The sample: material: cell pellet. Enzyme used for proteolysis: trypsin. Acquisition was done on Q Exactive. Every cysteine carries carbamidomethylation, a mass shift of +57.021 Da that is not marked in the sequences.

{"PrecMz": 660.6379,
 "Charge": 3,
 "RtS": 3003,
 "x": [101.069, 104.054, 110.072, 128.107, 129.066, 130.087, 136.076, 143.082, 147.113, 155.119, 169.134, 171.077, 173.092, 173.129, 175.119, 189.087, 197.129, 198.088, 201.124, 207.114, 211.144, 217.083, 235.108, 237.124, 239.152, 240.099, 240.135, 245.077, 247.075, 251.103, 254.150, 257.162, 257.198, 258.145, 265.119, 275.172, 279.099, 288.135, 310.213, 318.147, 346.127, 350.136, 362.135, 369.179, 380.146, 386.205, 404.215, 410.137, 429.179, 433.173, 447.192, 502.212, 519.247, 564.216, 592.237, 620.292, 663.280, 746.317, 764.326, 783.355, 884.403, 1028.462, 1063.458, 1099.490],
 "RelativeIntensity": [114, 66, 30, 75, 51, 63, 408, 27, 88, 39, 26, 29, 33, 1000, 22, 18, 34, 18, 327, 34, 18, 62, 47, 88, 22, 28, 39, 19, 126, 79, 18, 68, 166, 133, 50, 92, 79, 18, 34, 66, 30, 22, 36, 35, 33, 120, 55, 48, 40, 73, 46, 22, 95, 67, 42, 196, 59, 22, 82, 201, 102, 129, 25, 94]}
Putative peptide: TVMDYATVAGSTYTDEQK
Estimated confidence: firm
Other candidates: none found
Modified residues: none; Matched intensity: 81%; Protein match: Flagellar filament outer layer protein (HMPREF9195_02104, A0AA87TE87)
What each peak is: 173.129 [a2], 136.076 [immonium Y], 201.124 [b2], 783.355 [y6], 620.292 [y5], 258.145 [y2-17], 1028.462 [y9], 247.075 [int(MD)], 386.205 [y3-18], 884.403 [y7], 519.247 [y4], 1099.490 [y10], 275.172 [y2], 147.113 [y1], 237.124 [int(TY-28)], 764.326 [b7-18], 251.103 [int(DY-28)], 279.099 [int(DY)], 257.162 [y2-18], 104.054 [immonium M], 130.087 [y1-17], 217.083 [int(TD)], 663.280 [b6-18], 404.215 [y3], 129.066 [int(AG)], 265.119 [int(TY)], 410.137 [int(MDY)], 235.108 [int(YA)], 447.192 [b4], 429.179 [b4-18], 362.135 [int(YTD-18)], 207.114 [int(YA-28)], 380.146 [int(YTD)], 173.092 [int(AT)], 346.127 [int(TDE)], 171.077 [int(ST-18)], 502.212 [y4-17], 350.136 [int(DYA)], 245.077 [int(DE)], 189.087 [int(ST)]